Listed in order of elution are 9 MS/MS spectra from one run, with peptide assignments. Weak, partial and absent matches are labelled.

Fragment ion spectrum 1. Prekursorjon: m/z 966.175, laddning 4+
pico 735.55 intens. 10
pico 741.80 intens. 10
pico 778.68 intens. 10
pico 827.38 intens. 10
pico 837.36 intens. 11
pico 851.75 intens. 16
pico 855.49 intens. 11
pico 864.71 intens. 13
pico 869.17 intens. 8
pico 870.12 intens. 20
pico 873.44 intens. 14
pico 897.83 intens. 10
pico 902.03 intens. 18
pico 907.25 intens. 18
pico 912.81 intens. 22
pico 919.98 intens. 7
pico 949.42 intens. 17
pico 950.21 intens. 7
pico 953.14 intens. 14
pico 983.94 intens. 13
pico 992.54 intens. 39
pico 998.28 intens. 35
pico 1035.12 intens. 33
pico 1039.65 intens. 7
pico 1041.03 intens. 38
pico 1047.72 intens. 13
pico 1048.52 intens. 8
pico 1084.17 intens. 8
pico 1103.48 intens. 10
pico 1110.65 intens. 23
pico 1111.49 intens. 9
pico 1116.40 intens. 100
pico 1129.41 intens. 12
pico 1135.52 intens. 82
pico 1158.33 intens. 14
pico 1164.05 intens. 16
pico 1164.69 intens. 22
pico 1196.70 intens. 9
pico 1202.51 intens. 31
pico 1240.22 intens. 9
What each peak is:
827.38	y19^3
855.49	y13^2
983.94	y15^2
998.28	y23^3
1047.72	y16^2
1164.05	y28^3
1240.22	y19^2
Top hit: EENSGPEQQQQQEQQQQQQQQQEQHEQHSFR
Probability correct: 0.85
Alternatives: anything else 0.15
Calculated mass: 3860.6719 Da | Precursor neutral mass: 3860.671 Da | Stretches of unproven order: E1-N3, S4-Q8, E13-Q15, Q19-R31

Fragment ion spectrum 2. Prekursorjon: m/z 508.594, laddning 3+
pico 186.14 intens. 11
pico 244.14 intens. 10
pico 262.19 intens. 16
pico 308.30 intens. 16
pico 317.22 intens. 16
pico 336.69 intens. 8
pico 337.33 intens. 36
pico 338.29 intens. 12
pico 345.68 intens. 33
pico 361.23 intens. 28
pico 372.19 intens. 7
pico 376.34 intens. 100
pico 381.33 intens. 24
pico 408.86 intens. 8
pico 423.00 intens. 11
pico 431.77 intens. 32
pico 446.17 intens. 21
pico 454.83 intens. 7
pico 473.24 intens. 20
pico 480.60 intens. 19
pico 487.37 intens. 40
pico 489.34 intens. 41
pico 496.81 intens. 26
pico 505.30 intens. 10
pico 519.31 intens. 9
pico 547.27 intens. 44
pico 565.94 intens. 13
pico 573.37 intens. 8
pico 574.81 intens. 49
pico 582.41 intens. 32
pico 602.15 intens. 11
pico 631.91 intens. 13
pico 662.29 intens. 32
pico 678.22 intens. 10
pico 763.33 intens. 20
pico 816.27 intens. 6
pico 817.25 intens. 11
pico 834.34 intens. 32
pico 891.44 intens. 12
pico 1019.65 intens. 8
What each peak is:
244.14	b2-H2O
262.19	b2
317.22	y3^2
336.69	y4-H2O^2
345.68	y4^2
361.23	b3
372.19	y5-H2O^2
376.34	y1
381.33	y5^2
408.86	b7-H2O^2
423.00	y6-H2O^2
431.77	y6^2
446.17	b8^2
487.37	y2-H2O
489.34	y7^2
505.30	y2
519.31	a4
547.27	b4
565.94	b10-H2O^2
573.37	y8-H2O^2
574.81	b10^2
582.41	y8^2
631.91	y9^2
662.29	b5
763.33	b6
816.27	b7-H2O
834.34	b7
891.44	b8
Top hit: FNVWDTAGQEK[TMT6plex]
Probability correct: 0.99
Calculated mass: 1522.7619 Da | Precursor neutral mass: 1522.760 Da | Stretches of unproven order: F1-N2

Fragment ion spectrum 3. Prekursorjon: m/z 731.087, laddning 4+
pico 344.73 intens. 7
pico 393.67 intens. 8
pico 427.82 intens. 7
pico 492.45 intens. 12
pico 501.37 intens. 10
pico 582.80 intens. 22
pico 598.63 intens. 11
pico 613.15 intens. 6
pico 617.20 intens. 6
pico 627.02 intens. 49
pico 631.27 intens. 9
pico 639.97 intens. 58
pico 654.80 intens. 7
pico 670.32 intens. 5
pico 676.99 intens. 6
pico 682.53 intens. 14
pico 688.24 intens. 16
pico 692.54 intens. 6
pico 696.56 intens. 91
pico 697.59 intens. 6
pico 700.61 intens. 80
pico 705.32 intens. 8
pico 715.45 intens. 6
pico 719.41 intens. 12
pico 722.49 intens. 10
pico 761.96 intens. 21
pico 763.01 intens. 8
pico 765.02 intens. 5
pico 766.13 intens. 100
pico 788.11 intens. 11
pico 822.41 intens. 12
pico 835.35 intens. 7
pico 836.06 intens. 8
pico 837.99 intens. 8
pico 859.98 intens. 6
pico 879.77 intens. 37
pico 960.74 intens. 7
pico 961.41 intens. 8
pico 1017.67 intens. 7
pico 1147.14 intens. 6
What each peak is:
344.73	y5^2
501.37	b7^2
582.80	b8^2
598.63	y9^2
613.15	b3
627.02	y10^2
631.27	y4
639.97	b9^2
688.24	y5
696.56	b10^2
700.61	y11^2
761.96	b11^2
766.13	y12^2
822.41	y13^2
835.35	b12^2
879.77	y14^2
960.74	y15^2
961.41	y7
Top hit: [TMT6plex]-DMHGDSEYNIMFGPDIC[Carbamidomethyl]GPGTK[TMT6plex] with a sodium ion in place of a proton (+21.982 Da); the site is not settled
Probability correct: 0.90
Precursor neutral mass: 2920.319 Da

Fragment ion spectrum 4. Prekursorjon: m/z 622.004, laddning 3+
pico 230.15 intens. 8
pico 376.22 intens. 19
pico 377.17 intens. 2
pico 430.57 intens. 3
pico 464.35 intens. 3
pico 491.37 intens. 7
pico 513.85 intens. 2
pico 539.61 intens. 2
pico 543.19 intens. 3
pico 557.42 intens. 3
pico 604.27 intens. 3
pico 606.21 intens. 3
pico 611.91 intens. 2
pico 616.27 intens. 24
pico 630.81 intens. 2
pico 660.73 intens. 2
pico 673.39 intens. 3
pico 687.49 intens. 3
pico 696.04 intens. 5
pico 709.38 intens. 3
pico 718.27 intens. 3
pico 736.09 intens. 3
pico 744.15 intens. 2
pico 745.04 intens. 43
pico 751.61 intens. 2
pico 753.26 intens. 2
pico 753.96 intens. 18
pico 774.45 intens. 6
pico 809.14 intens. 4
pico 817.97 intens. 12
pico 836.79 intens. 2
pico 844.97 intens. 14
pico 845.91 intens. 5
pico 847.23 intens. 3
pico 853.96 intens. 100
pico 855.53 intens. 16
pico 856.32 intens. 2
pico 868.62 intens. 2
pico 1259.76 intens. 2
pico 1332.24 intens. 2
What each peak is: none
Top hit: not identified
Precursor neutral mass: 1862.990 Da

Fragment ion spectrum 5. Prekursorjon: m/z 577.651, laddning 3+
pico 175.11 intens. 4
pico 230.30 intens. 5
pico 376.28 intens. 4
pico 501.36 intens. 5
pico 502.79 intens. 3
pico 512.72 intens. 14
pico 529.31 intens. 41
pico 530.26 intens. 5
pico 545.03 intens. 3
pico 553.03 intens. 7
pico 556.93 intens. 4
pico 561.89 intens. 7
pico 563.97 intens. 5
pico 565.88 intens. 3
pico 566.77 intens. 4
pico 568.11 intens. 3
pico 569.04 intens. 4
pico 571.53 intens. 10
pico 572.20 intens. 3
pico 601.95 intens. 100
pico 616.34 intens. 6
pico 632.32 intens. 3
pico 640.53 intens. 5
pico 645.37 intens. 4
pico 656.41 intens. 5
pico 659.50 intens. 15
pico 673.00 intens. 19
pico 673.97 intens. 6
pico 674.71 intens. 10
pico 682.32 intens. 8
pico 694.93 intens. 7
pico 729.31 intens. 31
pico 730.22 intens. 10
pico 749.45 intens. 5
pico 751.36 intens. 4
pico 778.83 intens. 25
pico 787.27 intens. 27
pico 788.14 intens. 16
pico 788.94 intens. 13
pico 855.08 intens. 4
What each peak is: none
Top hit: no confident match
Precursor neutral mass: 1729.931 Da

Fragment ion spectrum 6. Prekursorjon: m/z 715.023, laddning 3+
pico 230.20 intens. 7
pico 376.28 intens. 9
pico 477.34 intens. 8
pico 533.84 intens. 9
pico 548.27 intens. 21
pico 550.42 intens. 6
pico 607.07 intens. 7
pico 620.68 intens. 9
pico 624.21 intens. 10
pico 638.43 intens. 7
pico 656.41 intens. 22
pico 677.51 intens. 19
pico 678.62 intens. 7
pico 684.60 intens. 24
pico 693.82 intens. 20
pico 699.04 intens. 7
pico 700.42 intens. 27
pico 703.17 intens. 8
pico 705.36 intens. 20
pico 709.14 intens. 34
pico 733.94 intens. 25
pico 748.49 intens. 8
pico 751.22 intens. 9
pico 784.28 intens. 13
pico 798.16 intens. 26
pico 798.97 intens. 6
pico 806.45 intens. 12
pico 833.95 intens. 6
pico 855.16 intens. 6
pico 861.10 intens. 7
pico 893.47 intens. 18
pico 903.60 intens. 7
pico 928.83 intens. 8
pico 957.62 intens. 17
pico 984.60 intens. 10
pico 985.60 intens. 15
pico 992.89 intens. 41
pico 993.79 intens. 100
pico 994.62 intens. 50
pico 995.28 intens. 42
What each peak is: none
Top hit: unknown
Precursor neutral mass: 2142.047 Da

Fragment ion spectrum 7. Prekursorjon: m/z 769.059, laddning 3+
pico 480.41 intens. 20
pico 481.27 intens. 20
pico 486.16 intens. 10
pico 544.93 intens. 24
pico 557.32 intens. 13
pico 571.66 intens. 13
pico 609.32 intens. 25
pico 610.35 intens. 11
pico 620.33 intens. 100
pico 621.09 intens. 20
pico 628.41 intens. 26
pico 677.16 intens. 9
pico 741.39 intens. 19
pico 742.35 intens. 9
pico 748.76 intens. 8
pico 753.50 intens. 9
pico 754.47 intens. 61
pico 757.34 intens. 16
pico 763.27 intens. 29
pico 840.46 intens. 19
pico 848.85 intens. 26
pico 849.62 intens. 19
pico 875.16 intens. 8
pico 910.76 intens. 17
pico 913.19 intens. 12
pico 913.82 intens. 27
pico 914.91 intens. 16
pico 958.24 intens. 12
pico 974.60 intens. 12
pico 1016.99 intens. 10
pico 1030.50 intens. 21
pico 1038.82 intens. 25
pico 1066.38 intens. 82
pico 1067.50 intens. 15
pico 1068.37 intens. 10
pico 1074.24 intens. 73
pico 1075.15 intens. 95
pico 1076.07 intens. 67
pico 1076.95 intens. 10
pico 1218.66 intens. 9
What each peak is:
480.41	y4
486.16	b3
557.32	b4
609.32	y5
620.33	b10^2
628.41	b5
677.16	b11^2
741.39	b6
742.35	b6 isotope
763.27	precursor-H2O^3
840.46	b7
848.85	b14^2
875.16	y15^2
910.76	y16^2
913.82	b15^2
974.60	y17^2
1030.50	b17^2
1066.38	y9 or b18^2
Top hit: [TMT6plex]-GAQAAIVVYDITNEESFAR plus a sodium ion in place of a proton (+21.982 Da), site not determined
Probability correct: 0.90
Precursor neutral mass: 2304.155 Da

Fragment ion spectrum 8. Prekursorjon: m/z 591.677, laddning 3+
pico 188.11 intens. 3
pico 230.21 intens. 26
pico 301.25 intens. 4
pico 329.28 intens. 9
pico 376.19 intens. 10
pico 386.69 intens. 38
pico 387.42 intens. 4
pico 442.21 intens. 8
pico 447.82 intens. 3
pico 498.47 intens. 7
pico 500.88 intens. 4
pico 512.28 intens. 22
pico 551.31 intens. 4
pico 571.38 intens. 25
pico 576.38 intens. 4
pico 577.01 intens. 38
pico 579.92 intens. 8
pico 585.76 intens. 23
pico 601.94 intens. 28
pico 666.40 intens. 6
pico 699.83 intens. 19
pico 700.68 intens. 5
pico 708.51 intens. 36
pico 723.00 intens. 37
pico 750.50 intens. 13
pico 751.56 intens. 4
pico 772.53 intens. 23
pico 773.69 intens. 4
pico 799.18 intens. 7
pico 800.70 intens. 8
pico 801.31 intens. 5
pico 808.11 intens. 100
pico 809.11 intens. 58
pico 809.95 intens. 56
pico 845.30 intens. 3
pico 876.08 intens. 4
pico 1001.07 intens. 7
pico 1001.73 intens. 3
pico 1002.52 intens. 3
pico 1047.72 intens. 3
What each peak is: none
Top hit: none found
Precursor neutral mass: 1772.009 Da

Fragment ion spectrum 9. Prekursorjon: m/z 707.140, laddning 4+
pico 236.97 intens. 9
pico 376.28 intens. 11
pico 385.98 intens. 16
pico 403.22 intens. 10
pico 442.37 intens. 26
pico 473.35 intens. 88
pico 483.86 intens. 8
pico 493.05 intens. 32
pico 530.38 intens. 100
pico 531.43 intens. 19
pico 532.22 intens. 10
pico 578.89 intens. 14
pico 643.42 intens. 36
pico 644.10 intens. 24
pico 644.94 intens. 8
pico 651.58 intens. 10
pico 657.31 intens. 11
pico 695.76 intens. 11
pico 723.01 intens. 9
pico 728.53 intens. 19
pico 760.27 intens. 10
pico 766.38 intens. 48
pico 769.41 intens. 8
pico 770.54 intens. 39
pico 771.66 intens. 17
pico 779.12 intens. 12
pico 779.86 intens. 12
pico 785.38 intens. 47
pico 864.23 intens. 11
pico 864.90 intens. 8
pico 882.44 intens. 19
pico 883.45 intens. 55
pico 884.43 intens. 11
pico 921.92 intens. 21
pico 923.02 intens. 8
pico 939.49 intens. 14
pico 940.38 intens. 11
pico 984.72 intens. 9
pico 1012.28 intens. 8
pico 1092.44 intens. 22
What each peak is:
376.28	y1
473.35	y2
530.38	y3
531.43	y3 isotope
643.42	y4
657.31	b4
770.54	b5
771.66	b5 isotope
864.23	y14^2
883.45	b6
884.43	b6 isotope
921.92	b15^2 or y15^2
984.72	b7
Top hit: [TMT6plex]-AQVEIITDGEEPAEMIQVLGPK[TMT6plex]
Probability correct: 0.90
Calculated mass: 2824.5298 Da | Precursor neutral mass: 2824.531 Da | Stretches of unproven order: A1-E4, G9-V18

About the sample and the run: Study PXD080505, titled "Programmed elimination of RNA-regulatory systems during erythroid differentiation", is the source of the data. The study's record names Homo sapiens and Mus musculus. Sample conditions: material: sorted blood reticulocytes; method: TMT multiplexed, SPS-MS3 with FAIMS; fraction: BPRP fraction 01. Digestion of the proteins employed trypsin. Note that fragmentation was by CID. Fragment tolerance: 0.5 m/z.